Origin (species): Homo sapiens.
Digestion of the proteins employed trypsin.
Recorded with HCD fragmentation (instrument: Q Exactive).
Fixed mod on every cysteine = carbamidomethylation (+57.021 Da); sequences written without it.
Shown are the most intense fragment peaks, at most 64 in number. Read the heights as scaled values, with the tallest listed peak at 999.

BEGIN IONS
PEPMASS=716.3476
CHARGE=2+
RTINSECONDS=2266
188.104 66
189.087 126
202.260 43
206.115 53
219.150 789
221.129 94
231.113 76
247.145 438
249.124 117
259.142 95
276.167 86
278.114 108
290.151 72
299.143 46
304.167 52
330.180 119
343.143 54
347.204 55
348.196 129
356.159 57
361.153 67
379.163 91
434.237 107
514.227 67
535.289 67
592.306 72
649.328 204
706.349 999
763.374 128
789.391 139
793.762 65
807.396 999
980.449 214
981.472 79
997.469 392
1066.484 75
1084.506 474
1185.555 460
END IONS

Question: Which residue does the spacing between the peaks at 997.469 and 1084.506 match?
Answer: A gap of 87.037 fits serine (S), residue mass 87.032.

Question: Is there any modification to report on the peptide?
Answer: Yes. The peptide carries the following: oxidation to kynurenine on W5.

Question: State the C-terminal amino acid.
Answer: R (arginine).

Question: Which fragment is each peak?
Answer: y2 +TR = 276.167 | y3 +A = 347.204 | y4 +S = 434.237 | y5 +T = 535.289 | y6 +G = 592.306 | y7 +G = 649.328 | y8 +G = 706.349 | y9 +T = 807.396 | y10 +W(+3.99) = 997.469 | y11 +S = 1084.506 | y12 +T = 1185.555 | b2 +VF = 247.145 | b3 +T = 348.196 | y2-NH3 = 259.142 | y9-H2O = 789.391 | y11-H2O = 1066.484 | b3-H2O = 330.180 | b10-H2O = 980.449 | a2 = 219.150 | int(TS) = 189.087 | int(FT-CO) = 221.129 | int(FT-H2O) = 231.113 | int(FT) = 249.124 | int(SW(+3.99)) = 278.114 | int(TSW(+3.99)-H2O) = 361.153 | int(TSW(+3.99)) = 379.163

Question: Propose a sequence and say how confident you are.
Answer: VFTSW(+3.99)TGGGTSATR (0.90)

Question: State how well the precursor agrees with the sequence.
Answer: The computed m/z is 716.3468; the error is therefore +1.1 ppm.

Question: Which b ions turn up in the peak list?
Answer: b2 and b3.

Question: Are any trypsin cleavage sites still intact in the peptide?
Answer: Missed sites: 0.

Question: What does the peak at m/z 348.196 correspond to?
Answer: The peak at m/z 348.196 is the ion b3, which here means the first 3 residues (VFT), charge 1+.